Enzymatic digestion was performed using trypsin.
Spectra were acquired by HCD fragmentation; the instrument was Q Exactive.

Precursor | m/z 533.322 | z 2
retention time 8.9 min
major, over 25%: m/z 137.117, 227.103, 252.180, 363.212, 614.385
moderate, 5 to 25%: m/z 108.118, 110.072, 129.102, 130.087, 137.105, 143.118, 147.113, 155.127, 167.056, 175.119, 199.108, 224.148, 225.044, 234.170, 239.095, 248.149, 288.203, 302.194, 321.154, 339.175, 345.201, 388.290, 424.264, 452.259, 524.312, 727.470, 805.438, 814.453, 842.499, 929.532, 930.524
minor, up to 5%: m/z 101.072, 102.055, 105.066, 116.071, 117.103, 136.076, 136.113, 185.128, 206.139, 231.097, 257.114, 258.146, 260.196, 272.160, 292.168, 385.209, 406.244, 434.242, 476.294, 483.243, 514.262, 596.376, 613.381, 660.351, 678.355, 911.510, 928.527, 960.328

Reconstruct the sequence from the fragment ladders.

Neutral precursor mass: 1064.629 Da, from m/z 533.322 at charge 2+.

From the C-terminus, the y series, with water plus one proton (19.018) as its origin:
y1 155.127: +136.109 = K(+8.01)
y2 252.180: +97.053 = P
y3 388.290: +136.110 = K(+8.01)
y5 614.385: +226.095 = perhaps E + P (order unknown)
y6 727.470: +113.085 = L/I
y7 842.499: +115.029 = D
y8 929.532: +87.033 = S
How far from the last y ion to MH+? 136.10 = K(+8.01)

b ladder from the N-terminus, baseline proton = 1.007:
b? 224.148: +223.141 = an unread stretch
b? 339.175: +115.027 = D
b? 452.259: +113.084 = L/I
b? 678.355: +226.096 = perhaps E + P (order unknown)
b? 911.510: +233.155 = an unread stretch
Gap between the last b ion and the whole peptide (MH+, less water): 136.12 = K(+8.01)

The steps fix K(+8)SDL<gap 226.096>K(+8)PK(+8), where a mass stands for residues that they leave open. I and L are not distinguished.

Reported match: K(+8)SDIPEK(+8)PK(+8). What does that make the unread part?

226.096 Da is PE, whose residues add up to 226.095.
The whole peptide comes to 1064.629 Da, against 1064.629 measured.

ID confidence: 99%
Explained peaks: 102.055 -> Imm-E; 137.117 -> y1-H2O+; 155.127 -> y1+; 206.139 -> b2-H2O+; 224.148 -> b2+; 234.170 -> y2-H2O+; 252.180 -> y2+; 339.175 -> b3+; 345.201 -> internal PEK(+8)-H2O; 363.212 -> internal PEK(+8); 388.290 -> y3+; 424.264 -> a4+; 452.259 -> b4+; 476.294 -> internal IPEK(+8); 524.312 -> parent-H2O++; 596.376 -> y5-H2O+; 614.385 -> y5+; 660.351 -> b6-H2O+; 678.355 -> b6+; 727.470 -> y6+; 842.499 -> y7+; 911.510 -> b8+; 929.532 -> y8+